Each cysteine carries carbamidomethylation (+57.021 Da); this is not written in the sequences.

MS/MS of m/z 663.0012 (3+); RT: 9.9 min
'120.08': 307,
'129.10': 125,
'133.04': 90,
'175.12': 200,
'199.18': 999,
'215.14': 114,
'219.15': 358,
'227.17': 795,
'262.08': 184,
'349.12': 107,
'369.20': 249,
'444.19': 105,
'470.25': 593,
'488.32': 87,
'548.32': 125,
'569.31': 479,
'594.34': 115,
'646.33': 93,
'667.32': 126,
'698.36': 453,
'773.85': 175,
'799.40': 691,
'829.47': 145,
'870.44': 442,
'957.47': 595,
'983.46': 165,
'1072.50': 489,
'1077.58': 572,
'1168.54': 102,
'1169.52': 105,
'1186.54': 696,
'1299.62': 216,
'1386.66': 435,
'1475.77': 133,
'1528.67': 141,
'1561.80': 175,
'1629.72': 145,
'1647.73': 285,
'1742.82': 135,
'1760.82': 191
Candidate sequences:
1. ILLTCSLNDSATEVTGHR [0.99]
Formula: C82H139N25O30S; Theoretical neutral mass: 1985.9840 Da; Cleavages seen: 15 of 17; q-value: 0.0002; Residues whose order the peaks leave open: G16-H17
Fragment assignments:
y1	175.12
y3	369.20
y4	470.25
y5	569.31
y6	698.36
y7	799.40
y8	870.44
y9	957.47
y10	1072.50
y11	1186.54
y12	1299.62
y13	1386.66
y14++	773.85
y15	1647.73
y16	1760.82
b2	227.17
y11-H2O	1168.54
y11-NH3	1169.52
y14-H2O	1528.67
y15-H2O	1629.72
y16-H2O	1742.82
a2	199.18
internal-LT	215.14
internal-TC	262.08
internal-TCS	349.12
Imm-C(cam)	133.04

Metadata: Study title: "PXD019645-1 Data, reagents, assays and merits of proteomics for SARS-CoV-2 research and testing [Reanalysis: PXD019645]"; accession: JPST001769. The sample was digested using trypsin. MS/MS acquired on Orbitrap Fusion Lumos.